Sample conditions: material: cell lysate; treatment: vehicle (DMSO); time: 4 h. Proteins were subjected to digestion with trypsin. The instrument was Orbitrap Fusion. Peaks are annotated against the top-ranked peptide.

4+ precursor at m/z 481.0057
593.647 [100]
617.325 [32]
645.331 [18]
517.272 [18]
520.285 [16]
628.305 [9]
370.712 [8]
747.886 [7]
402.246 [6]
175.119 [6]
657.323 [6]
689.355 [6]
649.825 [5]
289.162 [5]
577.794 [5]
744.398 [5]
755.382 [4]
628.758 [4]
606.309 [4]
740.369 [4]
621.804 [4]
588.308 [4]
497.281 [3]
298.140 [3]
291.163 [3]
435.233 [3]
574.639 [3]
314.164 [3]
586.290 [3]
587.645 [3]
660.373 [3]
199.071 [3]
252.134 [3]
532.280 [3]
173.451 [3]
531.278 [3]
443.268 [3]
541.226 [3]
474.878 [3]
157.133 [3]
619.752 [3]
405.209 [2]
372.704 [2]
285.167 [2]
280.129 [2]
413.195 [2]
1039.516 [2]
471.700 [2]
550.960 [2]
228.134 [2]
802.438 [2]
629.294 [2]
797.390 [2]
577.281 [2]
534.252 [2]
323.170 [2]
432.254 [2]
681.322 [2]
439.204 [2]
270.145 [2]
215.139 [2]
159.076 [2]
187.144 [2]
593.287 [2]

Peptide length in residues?
Number of residues: 20.

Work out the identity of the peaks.
y18^3+ at 593.647, y19^3+ at 617.325, y10^2+ at 520.285, y7^2+ at 370.712, y15^2+ at 747.886, y1 at 175.119, y13^2+ at 649.825, y11^2+ at 577.794, y12^2+ at 606.309, y5 at 497.281, y8^2+ at 435.233, y17^3+ at 574.639, int PGP at 252.134, int GAR at 285.167, y16^3+ at 550.960, int PGPA at 323.170

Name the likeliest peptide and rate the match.
AAGARPVSGN(+0.98)GLESRPGPAR
Certainty: 99%

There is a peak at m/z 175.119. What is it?
The ion y1 accounts for m/z 175.119: the last residue (R), charge 1+.

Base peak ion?
That peak, m/z 593.647, is y18^3+: the last 18 residues (GARPVSGNGLESRPGPAR), charge 3+.

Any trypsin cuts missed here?
Missed cleavages: none.